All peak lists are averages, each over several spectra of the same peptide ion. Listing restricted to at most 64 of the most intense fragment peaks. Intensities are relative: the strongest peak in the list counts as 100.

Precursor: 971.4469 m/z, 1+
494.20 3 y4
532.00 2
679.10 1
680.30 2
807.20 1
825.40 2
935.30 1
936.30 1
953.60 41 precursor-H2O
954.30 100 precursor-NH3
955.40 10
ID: QYGEAFEK (prob. 90%)
Modified residues: none; Chemical formula: C44H62N10O15; Calculated monoisotopic mass: 970.4396 Da; Matched intensity: 87%; Protein match: Dihydrolipoyllysine-residue succinyltransferase component of 2-oxoglutarate dehydrogenase complex (sucB, P0AFG6); Location: 219-226

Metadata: The sample comes from Escherichia coli. Fragmentation | CID. Low-resolution MS/MS; allow 0.5 m/z on fragment masses.